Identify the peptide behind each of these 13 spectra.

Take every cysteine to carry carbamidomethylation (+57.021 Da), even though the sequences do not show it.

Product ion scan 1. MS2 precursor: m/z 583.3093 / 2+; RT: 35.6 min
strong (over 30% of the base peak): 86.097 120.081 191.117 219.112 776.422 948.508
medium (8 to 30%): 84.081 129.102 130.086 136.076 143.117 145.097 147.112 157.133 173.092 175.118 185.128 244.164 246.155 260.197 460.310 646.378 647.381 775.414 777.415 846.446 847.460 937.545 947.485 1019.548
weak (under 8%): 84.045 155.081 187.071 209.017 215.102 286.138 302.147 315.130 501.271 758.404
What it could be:
1. FATAEGESLLK [99%]
Calculated monoisotopic mass: 1164.6027 Da; Share of listed intensity explained: 63%
Interpreted peaks: 84.045 -> immonium E-H2O, 84.081 -> immonium K-NH3, 86.097 -> immonium L/I, 120.081 -> immonium F, 129.102 -> y1-H2O, 130.086 -> y1-NH3, 145.097 -> internal AT-CO, 147.112 -> y1, 155.081 -> internal AT-H2O, 173.092 -> internal AT, 187.071 -> internal EG, 191.117 -> a2, 219.112 -> b2, 260.197 -> y2, 302.147 -> b3-H2O, 460.310 -> y4, 501.271 -> y10-NH3^2, 646.378 -> y6, 758.404 -> y7-NH3, 775.414 -> y7, 846.446 -> y8

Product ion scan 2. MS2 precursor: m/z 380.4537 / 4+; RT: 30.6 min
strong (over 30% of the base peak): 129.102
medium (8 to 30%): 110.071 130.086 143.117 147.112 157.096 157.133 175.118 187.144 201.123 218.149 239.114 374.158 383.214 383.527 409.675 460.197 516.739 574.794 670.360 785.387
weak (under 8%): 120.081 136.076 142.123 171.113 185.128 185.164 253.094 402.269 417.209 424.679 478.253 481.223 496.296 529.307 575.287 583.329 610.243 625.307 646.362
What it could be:
1. GVITHDELDHAIAK [90%]
Calculated monoisotopic mass: 1517.7838 Da; Share of listed intensity explained: 57%
Interpreted peaks: 110.071 -> immonium H, 129.102 -> a2, 130.086 -> y1-NH3, 147.112 -> y1, 157.096 -> b2, 157.133 -> internal AI-CO, 185.128 -> internal AI, 201.123 -> y2-NH3, 218.149 -> y2, 239.114 -> internal TH, 253.094 -> internal HD, 383.527 -> y10^3, 402.269 -> y4, 417.209 -> y11^3, 625.307 -> y11^2

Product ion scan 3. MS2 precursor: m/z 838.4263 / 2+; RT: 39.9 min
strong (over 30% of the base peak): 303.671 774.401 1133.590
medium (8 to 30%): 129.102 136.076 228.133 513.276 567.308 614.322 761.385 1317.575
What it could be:
1. INAEDPFKFTPSPGR [90%]
Calculated monoisotopic mass: 1674.8366 Da; Share of listed intensity explained: 49%
Interpreted peaks: 228.133 -> b2, 513.276 -> y5, 567.308 -> y10^2, 614.322 -> y6, 761.385 -> y7, 1133.590 -> y10

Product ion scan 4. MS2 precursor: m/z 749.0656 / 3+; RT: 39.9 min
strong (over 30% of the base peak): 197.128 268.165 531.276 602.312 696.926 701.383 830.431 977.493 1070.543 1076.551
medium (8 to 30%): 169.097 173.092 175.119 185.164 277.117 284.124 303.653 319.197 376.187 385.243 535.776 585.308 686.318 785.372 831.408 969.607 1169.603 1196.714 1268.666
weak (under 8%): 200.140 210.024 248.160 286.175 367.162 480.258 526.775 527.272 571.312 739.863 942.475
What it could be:
1. ATLVADKNEQVVFEVAPDATK [99%]
Calculated monoisotopic mass: 2244.1638 Da; Share of listed intensity explained: 75%
Interpreted peaks: 169.097 -> internal AP, 173.092 -> b2, 248.160 -> y2, 268.165 -> b3-H2O, 277.117 -> internal FE, 284.124 -> internal APD, 286.175 -> b3, 319.197 -> y3, 376.187 -> internal VFE, 385.243 -> b4, 526.775 -> b10-H2O^2, 527.272 -> b10-H2O^2 iso1, 531.276 -> y5, 535.776 -> b10^2, 571.312 -> b6, 585.308 -> b11^2, 602.312 -> y6, 701.383 -> y7, 830.431 -> y8, 942.475 -> b9, 977.493 -> y9, 1070.543 -> b10, 1076.551 -> y10, 1169.603 -> b11, 1268.666 -> b12

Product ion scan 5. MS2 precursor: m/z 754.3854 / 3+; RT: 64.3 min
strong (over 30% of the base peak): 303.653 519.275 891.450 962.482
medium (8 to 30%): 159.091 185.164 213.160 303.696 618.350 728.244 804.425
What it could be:
1. IVEALSLAEQGGMASWVSVDAK [90%]
Calculated monoisotopic mass: 2260.1409 Da; Share of listed intensity explained: 61%
Interpreted peaks: 159.091 -> immonium W, 185.164 -> a2, 213.160 -> b2, 519.275 -> y5, 618.350 -> y6, 804.425 -> y7, 891.450 -> y8, 962.482 -> y9

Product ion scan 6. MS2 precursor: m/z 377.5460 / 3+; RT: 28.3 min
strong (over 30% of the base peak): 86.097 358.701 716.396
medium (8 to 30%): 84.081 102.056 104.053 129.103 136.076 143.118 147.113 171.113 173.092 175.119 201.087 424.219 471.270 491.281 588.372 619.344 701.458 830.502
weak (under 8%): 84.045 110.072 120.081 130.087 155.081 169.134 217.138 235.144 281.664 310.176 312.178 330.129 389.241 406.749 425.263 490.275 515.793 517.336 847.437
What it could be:
1. IGIMPGHIHR [99%]
Calculated monoisotopic mass: 1129.6179 Da; Share of listed intensity explained: 61%
Interpreted peaks: 86.097 -> immonium L/I, 104.053 -> immonium M, 110.072 -> immonium H, 143.118 -> a2, 155.081 -> internal PG, 171.113 -> b2, 175.119 -> y1, 281.664 -> y4^2, 310.176 -> y5^2, 312.178 -> y2, 358.701 -> y6^2, 424.219 -> y7^2, 425.263 -> y3, 619.344 -> y5, 716.396 -> y6, 847.437 -> y7

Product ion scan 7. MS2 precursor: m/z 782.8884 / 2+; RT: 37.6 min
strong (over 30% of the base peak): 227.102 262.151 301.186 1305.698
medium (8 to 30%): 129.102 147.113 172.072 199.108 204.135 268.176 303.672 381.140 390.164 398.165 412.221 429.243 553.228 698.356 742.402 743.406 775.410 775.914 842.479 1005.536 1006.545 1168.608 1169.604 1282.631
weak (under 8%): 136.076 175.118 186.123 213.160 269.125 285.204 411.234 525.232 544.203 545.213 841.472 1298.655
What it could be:
1. GNPEYYVAEIQPGK [99%]
Calculated monoisotopic mass: 1563.7569 Da; Share of listed intensity explained: 38%
Interpreted peaks: 129.102 -> y1-H2O, 136.076 -> immonium Y, 147.113 -> y1, 172.072 -> b2, 186.123 -> y2-H2O, 204.135 -> y2, 269.125 -> b3, 301.186 -> y3, 381.140 -> b4-NH3, 390.164 -> internal PEY, 398.165 -> b4, 411.234 -> y4-H2O, 412.221 -> y4-NH3, 429.243 -> y4, 544.203 -> b5-NH3, 553.228 -> internal PEYY, 742.402 -> y7, 841.472 -> y8

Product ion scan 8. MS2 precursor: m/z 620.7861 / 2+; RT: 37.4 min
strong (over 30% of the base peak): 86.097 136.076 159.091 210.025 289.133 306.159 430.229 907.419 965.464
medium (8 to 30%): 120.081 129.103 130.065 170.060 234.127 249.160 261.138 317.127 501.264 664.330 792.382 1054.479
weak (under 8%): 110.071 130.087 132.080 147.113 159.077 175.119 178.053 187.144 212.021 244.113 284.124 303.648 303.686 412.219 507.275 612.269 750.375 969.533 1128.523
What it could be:
1. WFDGAYAPGEK [99%]
Calculated monoisotopic mass: 1239.5560 Da; Share of listed intensity explained: 56%
Interpreted peaks: 120.081 -> immonium F, 129.103 -> y1-H2O, 130.087 -> y1-NH3, 136.076 -> immonium Y, 147.113 -> y1, 159.091 -> immonium W, 284.124 -> internal PGE, 306.159 -> a2, 412.219 -> y4-H2O, 430.229 -> y4, 501.264 -> y5, 612.269 -> parent-NH3^2, 664.330 -> y6, 792.382 -> y8, 907.419 -> y9, 1054.479 -> y10

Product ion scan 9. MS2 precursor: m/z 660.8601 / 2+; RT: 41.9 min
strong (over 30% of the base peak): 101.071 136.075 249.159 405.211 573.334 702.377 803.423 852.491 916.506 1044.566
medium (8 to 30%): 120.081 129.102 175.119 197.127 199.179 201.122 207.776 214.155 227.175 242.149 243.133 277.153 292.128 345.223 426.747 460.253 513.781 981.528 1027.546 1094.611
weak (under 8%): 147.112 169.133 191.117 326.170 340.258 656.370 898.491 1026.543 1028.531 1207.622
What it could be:
1. LYQLTELDVAR [99%]
Calculated monoisotopic mass: 1319.7085 Da; Share of listed intensity explained: 74%
Interpreted peaks: 101.071 -> immonium Q, 136.075 -> immonium Y, 175.119 -> y1, 214.155 -> internal QL-CO, 242.149 -> internal QL, 243.133 -> internal EL, 249.159 -> a2, 277.153 -> b2, 292.128 -> internal YQ, 345.223 -> y3, 405.211 -> b3, 460.253 -> y4, 513.781 -> y9-H2O^2, 573.334 -> y5, 702.377 -> y6, 803.423 -> y7, 898.491 -> y8-H2O, 916.506 -> y8, 1027.546 -> y9-NH3, 1044.566 -> y9, 1207.622 -> y10

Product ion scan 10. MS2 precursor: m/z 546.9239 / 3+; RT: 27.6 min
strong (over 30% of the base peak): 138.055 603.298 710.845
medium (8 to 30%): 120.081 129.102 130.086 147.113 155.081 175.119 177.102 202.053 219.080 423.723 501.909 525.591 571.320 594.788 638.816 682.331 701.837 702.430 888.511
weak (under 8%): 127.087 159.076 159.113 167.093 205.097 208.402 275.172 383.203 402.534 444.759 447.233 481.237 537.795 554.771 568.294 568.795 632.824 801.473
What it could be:
1. AM[+15.9949]GSAPFDEEGVRTR [99%]
Calculated monoisotopic mass: 1637.7468 Da; Share of listed intensity explained: 52%
Interpreted peaks: 120.081 -> immonium F, 155.081 -> b2-CH4SO, 159.076 -> internal SA, 175.119 -> y1, 219.080 -> b2, 423.723 -> y7^2, 481.237 -> y8^2, 525.591 -> parent-CH4SO^3, 554.771 -> y9^2, 594.788 -> y10-NH3^2, 603.298 -> y10^2, 638.816 -> y11^2, 682.331 -> y12^2, 701.837 -> y13-H2O^2, 710.845 -> y13^2

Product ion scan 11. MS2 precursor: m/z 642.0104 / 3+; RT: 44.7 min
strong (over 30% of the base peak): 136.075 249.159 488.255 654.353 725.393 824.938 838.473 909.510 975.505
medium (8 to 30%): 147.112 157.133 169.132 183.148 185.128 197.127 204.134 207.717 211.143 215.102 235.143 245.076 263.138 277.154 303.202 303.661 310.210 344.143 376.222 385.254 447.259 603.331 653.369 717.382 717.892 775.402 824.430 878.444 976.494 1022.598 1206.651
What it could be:
1. YIVDEVQDVYRLQGVK [90%]
Calculated monoisotopic mass: 1923.0102 Da; Share of listed intensity explained: 30%
Interpreted peaks: 136.075 -> immonium Y, 147.112 -> y1, 249.159 -> a2, 277.154 -> b2, 303.202 -> y3, 344.143 -> internal VDE, 376.222 -> b3, 603.331 -> y10^2, 717.382 -> y12^2, 824.430 -> y14^2

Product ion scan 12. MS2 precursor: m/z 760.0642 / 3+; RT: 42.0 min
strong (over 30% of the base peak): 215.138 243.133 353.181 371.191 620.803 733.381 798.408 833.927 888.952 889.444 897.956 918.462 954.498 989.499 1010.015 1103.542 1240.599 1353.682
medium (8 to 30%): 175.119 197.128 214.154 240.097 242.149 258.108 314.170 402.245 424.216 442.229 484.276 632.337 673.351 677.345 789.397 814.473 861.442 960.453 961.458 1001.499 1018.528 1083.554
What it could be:
1. LEQLQAEILHNAGQTTENLR [99%]
Calculated monoisotopic mass: 2277.1713 Da; Share of listed intensity explained: 92%
Interpreted peaks: 175.119 -> y1, 214.154 -> internal QL-CO, 215.138 -> a2, 240.097 -> internal EQ-H2O, 242.149 -> internal QL, 243.133 -> b2, 258.108 -> internal EQ, 314.170 -> internal AEI, 353.181 -> b3-H2O, 371.191 -> b3, 402.245 -> y3, 442.229 -> internal LQAE, 484.276 -> b4, 620.803 -> y11^2, 632.337 -> y5, 677.345 -> y12^2, 733.381 -> y6, 789.397 -> y14-H2O^2, 798.408 -> y14^2, 833.927 -> y15^2, 861.442 -> y7, 888.952 -> y16-H2O^2, 889.444 -> y16-NH3^2, 897.956 -> y16^2, 918.462 -> y8, 954.498 -> y17^2, 989.499 -> y9, 1010.015 -> y18-NH3^2, 1018.528 -> y18^2, 1103.542 -> y10, 1240.599 -> y11, 1353.682 -> y12

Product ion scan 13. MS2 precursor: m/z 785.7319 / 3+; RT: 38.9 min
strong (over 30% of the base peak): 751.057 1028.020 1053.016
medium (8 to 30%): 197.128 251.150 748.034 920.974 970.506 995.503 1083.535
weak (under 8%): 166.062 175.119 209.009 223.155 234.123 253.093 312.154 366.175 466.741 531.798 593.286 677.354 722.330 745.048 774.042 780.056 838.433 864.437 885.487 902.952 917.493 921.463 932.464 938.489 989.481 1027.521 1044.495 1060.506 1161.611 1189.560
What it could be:
1. LHDGQEAGRTEPFAGETLLSAR [90%]
Calculated monoisotopic mass: 2354.1615 Da; Share of listed intensity explained: 32%
Interpreted peaks: 175.119 -> y1, 223.155 -> a2, 251.150 -> b2, 366.175 -> b3, 748.034 -> y21^3, 780.056 -> parent-NH3^3, 838.433 -> y16^2, 902.952 -> y17^2, 917.493 -> y9, 995.503 -> y19^2, 1044.495 -> y20-NH3^2, 1053.016 -> y20^2, 1161.611 -> y11

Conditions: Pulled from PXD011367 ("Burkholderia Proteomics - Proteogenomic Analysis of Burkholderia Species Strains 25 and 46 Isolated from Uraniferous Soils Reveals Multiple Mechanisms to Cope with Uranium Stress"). Sample: Burkholderia sp. H5.7(2011). The sample: strain: SRS-46; genome: SAMN08567954; material: cells; treatment: uranyl nitrate; dose: 1000 µM uranium; time: 1 day; medium: 4 M medium with 0.04% yeast extract. Protease for the digest: trypsin. Data acquired on Q Exactive.